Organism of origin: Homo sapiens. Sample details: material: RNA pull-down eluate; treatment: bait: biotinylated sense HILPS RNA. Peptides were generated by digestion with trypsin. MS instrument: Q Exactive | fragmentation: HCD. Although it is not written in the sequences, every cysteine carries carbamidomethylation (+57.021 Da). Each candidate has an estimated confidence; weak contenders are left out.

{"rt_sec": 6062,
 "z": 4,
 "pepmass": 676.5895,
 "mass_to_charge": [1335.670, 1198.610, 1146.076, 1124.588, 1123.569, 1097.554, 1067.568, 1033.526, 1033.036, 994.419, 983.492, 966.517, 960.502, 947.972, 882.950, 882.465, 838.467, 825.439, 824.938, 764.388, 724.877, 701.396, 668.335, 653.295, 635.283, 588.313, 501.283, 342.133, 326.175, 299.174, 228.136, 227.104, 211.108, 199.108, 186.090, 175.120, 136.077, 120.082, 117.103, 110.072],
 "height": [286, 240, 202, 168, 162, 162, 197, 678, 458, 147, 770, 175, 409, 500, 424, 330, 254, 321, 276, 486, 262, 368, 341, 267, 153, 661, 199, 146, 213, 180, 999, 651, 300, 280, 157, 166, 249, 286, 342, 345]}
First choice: VQANPEVAMDSIIHMTQHISPTQR [confident, 99%]
Modifications: none | Error: +0.8 ppm | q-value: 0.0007 | Source protein: Acetyl-CoA carboxylase 1 (ACACA, Q13085) | Species: Homo sapiens | Specificity: one end was not made by the enzyme | Residues whose order the peaks leave open: V1-Q2, M9-D10, S11-I12, P21-Q23
Assigned peaks: 228.14 b_2, 983.49 y_17²⁺, 588.31 y_5, 227.10 internal-PE, 947.97 y_16²⁺, 764.39 y_20³⁺, 1033.04 y_18²⁺, 701.40 y_6, 110.07 immonium H, 668.34 y_11²⁺, 825.44 y_14²⁺+i, 211.11 b_2-NH3, 1335.67 y_11, 199.11 internal-PT, 824.94 y_14²⁺, 724.88 y_12²⁺, 838.47 y_7, 1198.61 y_10, 326.18 internal-PEV, 1146.08 y_20²⁺, 501.28 y_4, 1067.57 y_9, 299.17 b_3, 966.52 y_8, 175.12 y_1, 1097.55 y_19²⁺, 186.09 internal-AN